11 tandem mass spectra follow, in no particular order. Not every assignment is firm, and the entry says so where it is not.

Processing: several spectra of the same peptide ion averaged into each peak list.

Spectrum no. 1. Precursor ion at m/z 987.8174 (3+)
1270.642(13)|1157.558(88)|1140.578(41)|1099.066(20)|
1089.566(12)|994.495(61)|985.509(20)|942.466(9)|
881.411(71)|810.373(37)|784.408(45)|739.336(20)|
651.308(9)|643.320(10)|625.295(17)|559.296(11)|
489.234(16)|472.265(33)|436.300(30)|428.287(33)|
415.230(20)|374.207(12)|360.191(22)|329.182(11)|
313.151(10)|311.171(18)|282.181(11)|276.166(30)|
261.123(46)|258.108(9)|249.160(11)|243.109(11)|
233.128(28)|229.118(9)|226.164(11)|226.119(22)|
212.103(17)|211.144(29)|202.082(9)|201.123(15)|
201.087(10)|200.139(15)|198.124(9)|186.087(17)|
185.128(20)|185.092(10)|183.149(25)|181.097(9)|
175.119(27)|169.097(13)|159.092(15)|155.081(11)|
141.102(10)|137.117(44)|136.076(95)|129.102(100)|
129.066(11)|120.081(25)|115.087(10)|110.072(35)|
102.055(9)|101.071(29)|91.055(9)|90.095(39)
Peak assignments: 175.119 = y1 +R; 276.166 = y2 +T; 625.295 = y5 +YGE; 313.151 = y5^2+; 739.336 = y6 +N; 810.373 = y7 +A; 881.411 = y8 +A; 994.495 = y9 +L; 1157.558 = y10 +Y; 1270.642 = y11 +I; 200.139 = b2 +KA; 329.182 = b3 +E; 643.320 = b5 +QW; 985.509 = b9; 489.234 = y9-NH3^2+; 311.171 = b3-H2O; 101.071 = imm Q; 102.055 = imm E; 136.076 = imm Y; 159.092 = imm W
Proposed peptide: KAEQWATGLKYDANN[Deamidated]IYLAANYGETR
Reliability: 55%
Alternative assignments: KAEQWATGLKYDAN[Deamidated]NIYLAANYGETR - 40%
These differ only in where the modification sits.

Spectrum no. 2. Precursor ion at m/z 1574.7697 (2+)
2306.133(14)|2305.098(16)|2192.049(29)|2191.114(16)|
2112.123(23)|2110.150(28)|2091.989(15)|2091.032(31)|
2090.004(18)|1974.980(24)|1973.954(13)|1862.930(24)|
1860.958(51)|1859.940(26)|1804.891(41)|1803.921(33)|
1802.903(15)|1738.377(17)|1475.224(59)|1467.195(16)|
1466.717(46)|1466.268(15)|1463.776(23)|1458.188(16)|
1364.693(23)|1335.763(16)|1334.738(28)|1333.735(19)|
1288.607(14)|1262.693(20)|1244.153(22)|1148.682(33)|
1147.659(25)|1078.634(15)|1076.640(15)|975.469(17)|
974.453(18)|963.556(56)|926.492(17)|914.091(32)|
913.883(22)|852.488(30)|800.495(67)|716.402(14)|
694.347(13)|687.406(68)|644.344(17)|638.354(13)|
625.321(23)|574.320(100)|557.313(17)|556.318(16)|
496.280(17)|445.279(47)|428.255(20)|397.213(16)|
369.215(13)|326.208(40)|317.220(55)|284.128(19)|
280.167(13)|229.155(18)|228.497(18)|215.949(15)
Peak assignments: 317.220 = y3 +LGK; 445.279 = y4 +Q; 574.320 = y5 +E; 687.406 = y6 +I; 800.495 = y7 +L; 963.556 = y8 +Y; 1076.640 = y9 +L; 1147.659 = y10 +A; 1262.693 = y11 +D; 1333.735 = y12 +A; 1802.903 = y16; 1859.940 = y17 +G; 1974.980 = y18 +N[Deamidated]; 2090.004 = y19 +D; 2305.098 = y21 +NT; 716.402 = b7; 428.255 = y4-NH3; 556.318 = y5-H2O; 280.167 = b3-H2O; 369.215 = int. PIGT; 644.344 = int. PIGTFQ; 1148.682 = y10 M+1; 1334.738 = y12 M+1; 1335.763 = y12 M+2; 1860.958 = y17 M+1; 2091.032 = y19 M+1; 2306.133 = y21 M+1
Proposed peptide: ISPIGTFQNTDN[Deamidated]GPNEEADALYLIEQLGK
Reliability: 70%
Alternative assignments: ISPIGTFQNTDNGPN[Deamidated]EEADALYLIEQLGK - 30%
These differ only in where the modification sits.

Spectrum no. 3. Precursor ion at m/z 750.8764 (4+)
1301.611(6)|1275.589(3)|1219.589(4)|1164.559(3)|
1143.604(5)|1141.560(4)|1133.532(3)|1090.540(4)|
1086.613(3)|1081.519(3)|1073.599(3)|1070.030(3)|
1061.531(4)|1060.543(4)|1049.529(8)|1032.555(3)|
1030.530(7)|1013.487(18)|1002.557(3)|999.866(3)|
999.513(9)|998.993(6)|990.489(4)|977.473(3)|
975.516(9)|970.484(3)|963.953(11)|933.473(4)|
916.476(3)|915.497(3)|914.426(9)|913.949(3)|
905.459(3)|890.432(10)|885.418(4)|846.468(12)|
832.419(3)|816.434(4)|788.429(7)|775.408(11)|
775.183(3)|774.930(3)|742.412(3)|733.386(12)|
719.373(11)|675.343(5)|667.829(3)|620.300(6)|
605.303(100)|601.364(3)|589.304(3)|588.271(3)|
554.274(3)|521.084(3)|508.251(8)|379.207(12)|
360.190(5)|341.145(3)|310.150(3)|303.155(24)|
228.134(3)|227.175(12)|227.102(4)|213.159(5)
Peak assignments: 379.207 = y3 +FGR; 508.251 = y4 +E; 605.303 = y5 +P; 303.155 = y5^2+; 775.408 = y7 +GI; 890.432 = y8 +D; 1060.543 = y10 +GI; 1013.487 = y18^2+; 620.300 = b5; 733.386 = b6 +L; 846.468 = b7 +L; 975.516 = b8 +E; 1090.540 = b9 +N[Deamidated]; 1219.589 = b10 +E; 914.426 = b15^2+; 588.271 = y5-NH3; 832.419 = y15-NH3^2+; 990.489 = b17-H2O^2+; 1133.532 = b20-NH3^2+; 227.102 = int. PE; 227.175 = int. LL; 1061.531 = y10 M+1
Proposed peptide: KAEQYLLEN[Deamidated]ETTKN[Deamidated]YLGIDGIPEFGR
Reliability: 99%
Calculated mass: 2999.4764 Da; Explained intensity: 61%; Cleavages seen: 13 of 25

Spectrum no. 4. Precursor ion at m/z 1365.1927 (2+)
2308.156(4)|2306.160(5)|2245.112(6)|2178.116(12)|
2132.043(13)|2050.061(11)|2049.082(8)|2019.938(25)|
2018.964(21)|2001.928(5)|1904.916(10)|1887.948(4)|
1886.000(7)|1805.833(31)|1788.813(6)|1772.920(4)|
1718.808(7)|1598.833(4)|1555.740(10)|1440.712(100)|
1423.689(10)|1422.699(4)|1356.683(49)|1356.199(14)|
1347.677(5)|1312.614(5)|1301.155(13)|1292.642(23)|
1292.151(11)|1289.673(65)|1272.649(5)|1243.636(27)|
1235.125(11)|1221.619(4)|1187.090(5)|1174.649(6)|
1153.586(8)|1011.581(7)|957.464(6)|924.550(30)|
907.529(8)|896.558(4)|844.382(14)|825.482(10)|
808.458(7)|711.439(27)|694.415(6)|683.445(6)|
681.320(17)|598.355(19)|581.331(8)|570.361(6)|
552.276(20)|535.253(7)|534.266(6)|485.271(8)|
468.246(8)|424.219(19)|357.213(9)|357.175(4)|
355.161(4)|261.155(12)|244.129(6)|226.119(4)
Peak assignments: 261.155 = y2 +NK; 424.219 = y3 +Y; 552.276 = y4 +Q; 681.320 = y5 +E; 844.382 = y6 +Y; 957.464 = y7 +L; 1440.712 = y11; 1555.740 = y12 +D; 1718.808 = y13 +Y; 1805.833 = y14 +S; 1904.916 = y15 +V; 2018.964 = y16 +N; 2132.043 = y17 +L; 2245.112 = y18 +L; 1187.090 = y19^2+ +Q; 1243.636 = y20^2+ +I; 1301.155 = y21^2+ +D; 244.129 = b2 +KD; 357.213 = b3 +I; 485.271 = b4 +Q; 598.355 = b5 +L; 711.439 = b6 +L; 825.482 = b7 +N; 924.550 = b8 +V; 1011.581 = b9 +S; 1174.649 = b10 +Y; 1289.673 = b11 +D; 1772.920 = b15; 1886.000 = b16 +L; 2049.082 = b17 +Y; 2178.116 = b18 +E; 2306.160 = b19 +Q; 1153.586 = b19^2+; 1235.125 = b20^2+ +Y; 1292.151 = b21^2+ +N; 534.266 = y4-H2O; 535.253 = y4-NH3; 1422.699 = y11-H2O; 1423.689 = y11-NH3; 1788.813 = y14-NH3; 2001.928 = y16-NH3; 1292.642 = y21-NH3^2+; 226.119 = b2-H2O; 468.246 = b4-NH3; 581.331 = b5-NH3; 694.415 = b6-NH3; 808.458 = b7-NH3; 907.529 = b8-NH3; 1272.649 = b11-NH3; 570.361 = a5; 683.445 = a6; 896.558 = a8; 1356.199 = p-H2O^2+; 1356.683 = p-NH3^2+; 357.175 = int. DIQ; 2019.938 = y16 M+1; 2050.061 = b17 M+1
Proposed peptide: KDIQLLNVSYDPTRELYEQYNK
Reliability: 99%
Calculated mass: 2728.3708 Da; Explained intensity: 96%; Cleavages seen: 18 of 21

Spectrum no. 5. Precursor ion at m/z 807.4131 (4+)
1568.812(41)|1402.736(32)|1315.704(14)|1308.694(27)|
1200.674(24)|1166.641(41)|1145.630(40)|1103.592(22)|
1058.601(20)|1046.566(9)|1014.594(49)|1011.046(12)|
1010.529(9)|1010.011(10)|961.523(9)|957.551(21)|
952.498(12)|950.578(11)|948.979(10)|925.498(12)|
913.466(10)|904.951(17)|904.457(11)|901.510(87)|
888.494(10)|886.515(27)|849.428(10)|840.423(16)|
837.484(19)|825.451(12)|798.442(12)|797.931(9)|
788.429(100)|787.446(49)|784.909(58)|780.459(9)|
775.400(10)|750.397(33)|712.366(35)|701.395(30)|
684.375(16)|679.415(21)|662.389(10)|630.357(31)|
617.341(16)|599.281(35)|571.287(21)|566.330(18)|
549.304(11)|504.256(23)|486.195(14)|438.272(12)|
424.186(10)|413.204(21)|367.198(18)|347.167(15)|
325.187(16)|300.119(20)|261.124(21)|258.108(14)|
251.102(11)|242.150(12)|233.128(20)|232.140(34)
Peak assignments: 367.198 = y3 +YGK; 504.256 = y4 +H; 617.341 = y5 +L; 787.446 = y7 +GL; 886.515 = y8 +V; 957.551 = y9 +A; 1058.601 = y10 +T; 1145.630 = y11 +S; 1308.694 = y12 +Y; 1568.812 = y14 +PY; 784.909 = y14^2+; 849.428 = y15^2+ +E; 242.150 = b3 +IGA; 566.330 = b6 +PLN; 679.415 = b7 +I; 780.459 = b8 +T; 837.484 = b9 +G; 1166.641 = b12 +LTD; 840.423 = y15-H2O^2+; 904.951 = y16-H2O^2+; 549.304 = b6-NH3; 662.389 = b7-NH3; 325.187 = int. PLN; 424.186 = int. PYY; 438.272 = int. PLNI
Proposed peptide: IGAPLNITGLTDYAQ[Deamidated]EPYYSTAVGLLHYGK
Reliability: 70%
Alternative assignments: IGAPLN[Deamidated]ITGLTDYAQEPYYSTAVGLLHYGK - 30%
These differ only in where the modification sits.

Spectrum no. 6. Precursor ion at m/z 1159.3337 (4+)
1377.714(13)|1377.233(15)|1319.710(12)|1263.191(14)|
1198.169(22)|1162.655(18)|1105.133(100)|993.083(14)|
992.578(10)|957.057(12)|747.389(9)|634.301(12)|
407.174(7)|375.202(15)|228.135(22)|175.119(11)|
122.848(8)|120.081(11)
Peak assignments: 175.119 = y1 +R; 957.057 = y17^2+; 992.578 = y18^2+ +A; 1105.133 = y20^2+ +PQ; 1162.655 = y21^2+ +D; 1198.169 = y22^2+ +A; 1319.710 = y24^2+ +NE; 1377.233 = y25^2+ +N[Deamidated]; 228.135 = b2 +IN; 375.202 = b3 +F; 634.301 = b5 +MQ; 747.389 = b6 +I; 407.174 = int. FMQ; 120.081 = imm F; 993.083 = y18^2+ M+1; 1377.714 = y25^2+ M+1
Proposed peptide: INFMQIAAGFGLETC[Carbamidomethyl]DLN[Deamidated]NEADPQASLQEIINRPGPALIHVR
Reliability: 75%
Alternative assignments: INFMQIAAGFGLETC[Carbamidomethyl]DLNN[Deamidated]EADPQASLQEIINRPGPALIHVR - 15%
These differ only in where the modification sits.

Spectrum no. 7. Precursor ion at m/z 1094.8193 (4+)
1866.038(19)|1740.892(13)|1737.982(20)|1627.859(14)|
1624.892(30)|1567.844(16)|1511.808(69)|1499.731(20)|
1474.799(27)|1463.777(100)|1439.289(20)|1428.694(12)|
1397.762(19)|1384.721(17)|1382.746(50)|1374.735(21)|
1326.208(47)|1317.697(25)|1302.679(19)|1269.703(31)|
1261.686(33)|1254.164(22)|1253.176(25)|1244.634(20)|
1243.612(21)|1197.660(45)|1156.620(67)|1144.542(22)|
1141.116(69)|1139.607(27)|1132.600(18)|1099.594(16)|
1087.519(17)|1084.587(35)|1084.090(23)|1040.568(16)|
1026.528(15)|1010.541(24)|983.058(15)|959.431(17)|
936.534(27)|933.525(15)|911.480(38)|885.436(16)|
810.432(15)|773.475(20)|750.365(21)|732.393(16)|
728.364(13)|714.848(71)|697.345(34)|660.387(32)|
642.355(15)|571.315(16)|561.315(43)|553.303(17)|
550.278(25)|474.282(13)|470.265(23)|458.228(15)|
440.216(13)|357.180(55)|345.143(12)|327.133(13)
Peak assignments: 474.282 = y5; 561.315 = y6 +S; 660.387 = y7 +V; 773.475 = y8 +I; 936.534 = y9 +Y; 1099.594 = y10 +Y; 1156.620 = y11 +G; 1269.703 = y12 +L; 1397.762 = y13 +Q; 1511.808 = y14 +N; 1624.892 = y15 +I; 1737.982 = y16 +L; 1866.038 = y17 +Q; 933.525 = y17^2+; 983.058 = y18^2+ +V; 1040.568 = y19^2+ +D; 1084.090 = y20^2+ +S; 1141.116 = y21^2+ +N; 1197.660 = y22^2+ +L; 1261.686 = y23^2+ +Q; 1326.208 = y24^2+ +E; 1382.746 = y25^2+ +L; 1439.289 = y26^2+ +I; 1474.799 = y27^2+ +A; 357.180 = b3 +INE; 470.265 = b4 +L; 571.315 = b5 +T; 642.355 = b6 +A; 885.436 = b8 +QD; 1087.519 = b10 +MA; 1144.542 = b11 +G; 1243.612 = b12 +V; 1428.694 = b14 +NA; 1499.731 = b15 +A; 1139.607 = y11-NH3; 1132.600 = y21-NH3^2+; 1253.176 = y23-NH3^2+; 1317.697 = y24-NH3^2+; 553.303 = b5-H2O; 327.133 = int. YY; 440.216 = int. YYI; 458.228 = int. NELT; 1084.587 = y20^2+ M+1; 1244.634 = b12 M+1
Proposed peptide: INELTAQDMAGVNAAILEQLNSDVQLINQLGYYIVSGGGKR
Reliability: 99%
Calculated mass: 4375.2482 Da; Explained intensity: 70%; Cleavages seen: 31 of 40

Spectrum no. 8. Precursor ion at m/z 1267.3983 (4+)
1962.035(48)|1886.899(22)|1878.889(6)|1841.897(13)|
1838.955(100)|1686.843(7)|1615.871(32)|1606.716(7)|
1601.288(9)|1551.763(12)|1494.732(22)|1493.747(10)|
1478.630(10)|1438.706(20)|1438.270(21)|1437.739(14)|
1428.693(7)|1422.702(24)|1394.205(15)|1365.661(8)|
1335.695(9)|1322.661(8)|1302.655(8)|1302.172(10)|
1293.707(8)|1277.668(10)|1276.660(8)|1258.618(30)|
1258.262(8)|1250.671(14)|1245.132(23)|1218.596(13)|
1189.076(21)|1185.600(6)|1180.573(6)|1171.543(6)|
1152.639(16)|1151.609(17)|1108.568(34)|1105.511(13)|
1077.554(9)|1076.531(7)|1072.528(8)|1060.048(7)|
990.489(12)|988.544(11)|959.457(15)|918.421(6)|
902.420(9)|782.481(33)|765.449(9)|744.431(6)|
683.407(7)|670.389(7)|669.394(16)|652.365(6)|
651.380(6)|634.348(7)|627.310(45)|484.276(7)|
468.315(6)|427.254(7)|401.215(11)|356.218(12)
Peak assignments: 902.420 = y10; 959.457 = y11 +G; 1072.528 = y12 +I; 1185.600 = y13 +L; 1322.661 = y14 +H; 1686.843 = y17 +QHV; 1060.048 = y21^2+; 1108.568 = y22^2+ +P; 1245.132 = y24^2+ +LC[Carbamidomethyl]; 1365.661 = y26^2+ +QI; 1394.205 = y27^2+ +G; 1437.739 = y28^2+ +S; 1551.763 = y30^2+ +DL; 1601.288 = y31^2+ +V; 1838.955 = y35^2+; 1258.618 = y36^3+ +P; 468.315 = b5; 669.394 = b7 +SN; 782.481 = b8 +I; 1293.707 = b13; 1428.693 = y28-H2O^2+; 1878.889 = y36-NH3^2+; 651.380 = b7-H2O; 652.365 = b7-NH3; 765.449 = b8-NH3; 427.254 = int. VVDL; 670.389 = b7 M+1
Proposed peptide: IIAVASNIPSDIVPN[Deamidated]C[Carbamidomethyl]TVVDLSGQILC[Carbamidomethyl]PGFIDQHVHLIGGGGEAGPTTR
Reliability: 85%
Calculated mass: 5065.5641 Da; Explained intensity: 44%; Cleavages seen: 19 of 48

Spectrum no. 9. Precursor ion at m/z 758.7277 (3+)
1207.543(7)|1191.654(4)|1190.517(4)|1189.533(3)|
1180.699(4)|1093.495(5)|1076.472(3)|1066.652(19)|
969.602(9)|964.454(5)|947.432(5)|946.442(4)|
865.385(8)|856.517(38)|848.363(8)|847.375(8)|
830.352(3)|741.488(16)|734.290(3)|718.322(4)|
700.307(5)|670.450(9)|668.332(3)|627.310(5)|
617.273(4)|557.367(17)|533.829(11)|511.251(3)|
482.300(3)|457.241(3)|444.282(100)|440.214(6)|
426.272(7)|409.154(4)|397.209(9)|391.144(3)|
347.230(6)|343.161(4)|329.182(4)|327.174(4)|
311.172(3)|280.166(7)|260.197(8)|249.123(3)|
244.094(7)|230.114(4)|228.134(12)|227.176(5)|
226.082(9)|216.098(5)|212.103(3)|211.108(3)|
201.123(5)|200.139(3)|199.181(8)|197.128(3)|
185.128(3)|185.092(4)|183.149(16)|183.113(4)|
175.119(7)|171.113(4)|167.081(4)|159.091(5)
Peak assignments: 260.197 = y2 +LK; 347.230 = y3 +S; 444.282 = y4 +P; 557.367 = y5 +I; 670.450 = y6 +L; 741.488 = y7 +A; 856.517 = y8 +D; 969.602 = y9 +L; 1066.652 = y10 +P; 533.829 = y10^2+; 228.134 = b2 +IN; 329.182 = b3 +T; 457.241 = b4 +Q; 617.273 = b5 +C[Carbamidomethyl]; 718.322 = b6 +T; 865.385 = b7 +F; 964.454 = b8 +V; 1093.495 = b9 +E; 426.272 = y4-H2O; 211.108 = b2-NH3; 311.172 = b3-H2O; 440.214 = b4-NH3; 700.307 = b6-H2O; 847.375 = b7-H2O; 848.363 = b7-NH3; 946.442 = b8-H2O; 947.432 = b8-NH3; 1076.472 = b9-NH3; 1190.517 = b10-H2O; 200.139 = a2; 167.081 = int. PS-H2O; 183.113 = int. SL-H2O; 185.092 = int. PS; 185.128 = int. AL; 199.181 = int. LI-CO; 201.123 = int. SL; 212.103 = int. TQ-H2O; 216.098 = int. NT; 227.176 = int. LI; 230.114 = int. TQ; 249.123 = int. TF; 391.144 = int. C[Carbamidomethyl]TF-H2O; 397.209 = int. PLDA; 409.154 = int. C[Carbamidomethyl]TF
Proposed peptide: INTQC[Carbamidomethyl]TFVEN[Deamidated]PLDALIPSLK
Reliability: 99%
Calculated mass: 2273.1613 Da; Explained intensity: 80%; Cleavages seen: 17 of 19

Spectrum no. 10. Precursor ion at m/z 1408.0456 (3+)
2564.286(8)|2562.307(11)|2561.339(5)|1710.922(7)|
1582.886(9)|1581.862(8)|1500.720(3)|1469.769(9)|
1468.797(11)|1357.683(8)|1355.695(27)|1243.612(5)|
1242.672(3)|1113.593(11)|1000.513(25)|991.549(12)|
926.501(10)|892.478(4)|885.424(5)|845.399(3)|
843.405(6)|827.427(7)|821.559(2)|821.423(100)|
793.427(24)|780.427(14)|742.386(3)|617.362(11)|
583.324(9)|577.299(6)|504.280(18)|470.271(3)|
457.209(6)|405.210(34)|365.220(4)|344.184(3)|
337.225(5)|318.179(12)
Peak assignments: 318.179 = y4; 405.210 = y5 +S; 504.280 = y6 +V; 617.362 = y7 +I; 780.427 = y8 +Y; 1000.513 = y10 +GY; 1113.593 = y11 +L; 1355.695 = y13 +NQ; 1468.797 = y14 +I; 1581.862 = y15 +L; 470.271 = b4; 885.424 = b8; 1243.612 = b12; 1500.720 = b15 +N[Deamidated]AA; 344.184 = int. ELT; 1582.886 = y15 M+1
Proposed peptide: INELTAQDMAGVN[Deamidated]AAILEQLN[Deamidated]SDVQLINQLGYYIVSGGGK
Reliability: 80%

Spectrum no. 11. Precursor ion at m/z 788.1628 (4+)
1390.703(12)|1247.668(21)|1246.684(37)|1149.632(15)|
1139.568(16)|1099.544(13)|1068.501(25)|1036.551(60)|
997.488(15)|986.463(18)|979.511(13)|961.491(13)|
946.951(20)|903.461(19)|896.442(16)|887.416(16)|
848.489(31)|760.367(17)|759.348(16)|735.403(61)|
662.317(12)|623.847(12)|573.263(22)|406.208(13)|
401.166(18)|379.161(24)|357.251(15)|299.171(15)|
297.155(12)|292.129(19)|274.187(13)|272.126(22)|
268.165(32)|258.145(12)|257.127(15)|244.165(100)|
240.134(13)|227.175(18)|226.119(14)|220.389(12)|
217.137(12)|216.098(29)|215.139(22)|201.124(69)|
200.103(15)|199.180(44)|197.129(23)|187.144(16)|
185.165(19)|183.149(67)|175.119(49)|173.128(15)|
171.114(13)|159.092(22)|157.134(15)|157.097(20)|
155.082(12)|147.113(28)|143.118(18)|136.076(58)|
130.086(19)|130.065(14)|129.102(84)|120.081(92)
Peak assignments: 147.113 = y1 +K; 244.165 = y2 +P; 357.251 = y3 +L; 735.403 = y6 +SQY; 848.489 = y7 +I; 1036.551 = y9 +GM; 1149.632 = y10 +L; 1246.684 = y11 +P; 623.847 = y11^2+; 903.461 = b8; 1390.703 = b12; 129.102 = y1-H2O; 130.086 = y1-NH3; 887.416 = b16-NH3^2+; 268.165 = int. PLG; 272.126 = int. GVD; 379.161 = int. SQY; 401.166 = int. EGVD; 136.076 = imm Y; 1247.668 = y11 M+1
Proposed peptide: IKNSVETMM[Oxidation]LNLEGVDIPLGMISQYLPK
Reliability: 75%
Alternative assignments: IKNSVETM[Oxidation]MLNLEGVDIPLGMISQYLPK - 15%
These differ only in where the modification sits.

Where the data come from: Source organism: Escherichia coli. Peptides were fragmented with HCD.